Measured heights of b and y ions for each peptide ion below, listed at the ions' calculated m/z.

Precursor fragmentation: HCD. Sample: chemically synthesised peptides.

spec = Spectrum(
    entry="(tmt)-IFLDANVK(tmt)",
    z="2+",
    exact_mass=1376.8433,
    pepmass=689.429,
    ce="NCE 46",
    peaks=[(343.254, 100, "b1"), (376.276, 55, "y1"), (475.344, 21, "y2"), (490.323, 57, "b2"), (589.387, 13, "y3"), (603.407, 15, "b3"), (660.424, 23, "y4"), (718.434, 69, "b4"), (775.451, 7, "y5"), (789.471, 13, "b5"), (888.535, 3, "y6"), (903.514, 12, "b6"), (1002.582, 1, "b7"), (1035.604, 3, "y7")]
)

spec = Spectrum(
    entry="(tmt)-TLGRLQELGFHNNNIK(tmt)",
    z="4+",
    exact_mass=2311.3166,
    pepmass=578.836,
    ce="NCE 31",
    peaks=[(376.276, 100, "y1"), (416.248, 6, "y5^2"), (484.777, 8, "y6^2"), (489.360, 38, "y2"), (494.619, 23, "b11^3"), (514.309, 8, "b7^2"), (532.633, 58, "b12^3"), (570.648, 40, "b13^3"), (603.403, 31, "y3"), (608.662, 54, "b14^3"), (643.364, 2, "y9^2"), (646.357, 19, "b15^3"), (672.896, 81, "b10^2"), (717.446, 33, "y4"), (741.425, 48, "b11^2"), (798.446, 12, "b12^2"), (831.489, 15, "y5"), (1344.784, 4, "b10")]
)

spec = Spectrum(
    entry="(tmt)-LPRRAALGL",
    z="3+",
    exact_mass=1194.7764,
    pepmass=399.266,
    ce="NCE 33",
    peaks=[(132.102, 100, "y1"), (189.123, 94, "y2"), (298.708, 10, "b3^2"), (302.207, 3, "y3"), (343.254, 26, "b1"), (376.758, 10, "b4^2"), (412.277, 10, "b5^2"), (427.272, 26, "y8^2"), (447.795, 26, "b6^2"), (504.337, 13, "b7^2"), (532.848, 26, "b8^2"), (600.383, 6, "y6")]
)

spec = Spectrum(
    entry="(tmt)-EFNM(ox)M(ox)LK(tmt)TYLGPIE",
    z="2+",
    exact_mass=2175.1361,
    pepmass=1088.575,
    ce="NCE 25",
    peaks=[(358.197, 14, "y3"), (359.213, 11, "b1"), (415.219, 14, "y4"), (506.281, 6, "b2"), (528.303, 8, "y5"), (620.324, 3, "b3"), (691.366, 6, "y6"), (692.872, 8, "b7^2"), (743.396, 7, "b8^2"), (767.360, 4, "b4"), (792.414, 6, "y7"), (824.928, 25, "b9^2"), (835.938, 2, "y12^2"), (881.470, 100, "b10^2"), (909.473, 2, "y13^2"), (909.980, 46, "b11^2"), (914.395, 2, "b5"), (958.507, 3, "b12^2"), (1015.049, 79, "b13^2"), (1027.479, 3, "b6"), (1149.672, 6, "y8"), (1384.737, 3, "b7")]
)

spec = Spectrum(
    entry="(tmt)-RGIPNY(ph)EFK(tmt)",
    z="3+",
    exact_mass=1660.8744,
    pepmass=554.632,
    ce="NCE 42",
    peaks=[(193.639, 17, "b1^2"), (222.150, 89, "b2^2"), (262.176, 2, "y2^2"), (278.692, 31, "b3^2"), (327.218, 18, "b4^2"), (376.276, 100, "y1"), (384.240, 73, "b5^2"), (386.271, 20, "b1"), (443.293, 28, "b2"), (505.233, 2, "y5^2"), (505.755, 24, "b6^2"), (523.344, 96, "y2"), (553.760, 28, "y6^2"), (556.377, 41, "b3"), (570.276, 17, "b7^2"), (643.810, 4, "b8^2"), (652.387, 40, "y3"), (767.473, 14, "b5"), (895.416, 17, "y4"), (1009.459, 10, "y5"), (1106.512, 21, "y6"), (1139.545, 3, "b7")]
)

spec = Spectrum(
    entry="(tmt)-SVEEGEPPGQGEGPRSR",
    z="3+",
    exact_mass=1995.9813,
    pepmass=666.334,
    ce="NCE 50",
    peaks=[(175.119, 28, "y1"), (258.156, 2, "y4^2"), (262.151, 18, "y2"), (286.667, 14, "y5^2"), (317.202, 75, "b1"), (379.699, 2, "y7^2"), (416.271, 52, "b2"), (472.239, 2, "y9^2"), (515.305, 4, "y4"), (520.765, 17, "y10^2"), (545.313, 100, "b3"), (569.292, 5, "y11^2"), (572.326, 9, "y5"), (674.356, 58, "b4"), (731.377, 68, "b5"), (758.390, 4, "y7"), (860.420, 25, "b6"), (868.426, 3, "b15^2"), (886.449, 2, "y8"), (943.470, 5, "y9"), (1040.523, 5, "y10"), (1137.576, 2, "y11")]
)